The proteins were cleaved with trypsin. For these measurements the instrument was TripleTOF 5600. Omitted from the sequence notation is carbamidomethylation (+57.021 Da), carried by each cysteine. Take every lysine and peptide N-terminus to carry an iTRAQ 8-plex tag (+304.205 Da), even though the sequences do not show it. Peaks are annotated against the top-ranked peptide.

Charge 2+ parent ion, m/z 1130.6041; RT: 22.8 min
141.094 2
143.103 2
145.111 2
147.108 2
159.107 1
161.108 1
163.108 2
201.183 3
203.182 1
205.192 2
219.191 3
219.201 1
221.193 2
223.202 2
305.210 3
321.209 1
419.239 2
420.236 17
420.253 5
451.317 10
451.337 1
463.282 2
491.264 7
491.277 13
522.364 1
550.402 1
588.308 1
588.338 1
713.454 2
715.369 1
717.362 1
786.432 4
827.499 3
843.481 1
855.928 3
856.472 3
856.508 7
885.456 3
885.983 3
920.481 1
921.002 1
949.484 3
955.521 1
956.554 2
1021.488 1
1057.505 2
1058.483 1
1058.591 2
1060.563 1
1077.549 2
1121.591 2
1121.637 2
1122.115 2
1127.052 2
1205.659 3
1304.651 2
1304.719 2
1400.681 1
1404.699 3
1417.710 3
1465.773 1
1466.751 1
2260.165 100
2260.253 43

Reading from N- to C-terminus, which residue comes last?
Lysine, i.e. K.

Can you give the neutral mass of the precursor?
2259.194 Da, i.e. (m/z − 1.00728) × 2.

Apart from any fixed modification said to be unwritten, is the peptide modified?
No, none.

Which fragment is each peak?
[(451.317, "y1"), (713.454, "y3"), (827.499, "y4"), (956.554, "y5"), (885.456, "y12++"), (921.002, "y13++"), (420.236, "b1"), (491.277, "b2"), (588.338, "b3"), (786.432, "b5"), (949.484, "b6"), (1077.549, "b7"), (463.282, "a2"), (1121.591, "precursor-H2O++"), (1122.115, "precursor-NH3++"), (717.362, "internal PTYQQV")]

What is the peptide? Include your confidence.
  DAPPTYQQVENYVK [0.99]

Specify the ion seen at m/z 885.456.
The ion y12++ accounts for m/z 885.456: the last 12 residues (PPTYQQVENYVK), charge 2+.

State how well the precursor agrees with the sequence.
The computed m/z is 1130.6071; the error is therefore -2.7 ppm.